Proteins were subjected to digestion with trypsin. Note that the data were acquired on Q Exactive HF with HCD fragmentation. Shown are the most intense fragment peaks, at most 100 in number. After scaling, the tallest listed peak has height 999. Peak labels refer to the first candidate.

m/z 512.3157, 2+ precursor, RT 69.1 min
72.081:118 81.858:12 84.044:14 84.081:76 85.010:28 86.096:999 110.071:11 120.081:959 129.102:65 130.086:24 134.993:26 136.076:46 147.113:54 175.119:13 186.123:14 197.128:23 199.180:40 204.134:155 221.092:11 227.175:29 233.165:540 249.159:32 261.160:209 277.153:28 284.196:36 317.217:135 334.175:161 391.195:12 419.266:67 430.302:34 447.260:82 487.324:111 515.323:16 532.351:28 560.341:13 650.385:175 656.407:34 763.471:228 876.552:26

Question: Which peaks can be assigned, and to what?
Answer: 147.113 is y1 +K, 204.134 is y2 +G, 317.217 is y3 +L, 430.302 is y4 +L, 487.324 is y5 +G, 650.385 is y6 +Y, 763.471 is y7 +L, 876.552 is y8 +L, 261.160 is b2 +FL, 129.102 is y1-H2O, 130.086 is y1-NH3, 186.123 is y2-H2O, 233.165 is a2, 199.180 is internal-LL-CO, 221.092 is internal-YG, 227.175 is internal-LL, 249.159 is internal-LY-CO, 277.153 is internal-LY, 284.196 is internal-GLL, 334.175 is internal-LYG, 447.260 is internal-LLYG, 84.081 is immonium K-NH3, 86.096 is immonium L/I, 120.081 is immonium F, 136.076 is immonium Y

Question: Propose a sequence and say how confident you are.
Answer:
- FLLYGLLGK (99%)

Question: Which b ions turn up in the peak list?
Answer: b2.

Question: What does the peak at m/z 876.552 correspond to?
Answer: That's y8 at m/z 876.552, in other words the last 8 residues (LLYGLLGK), charge 1+.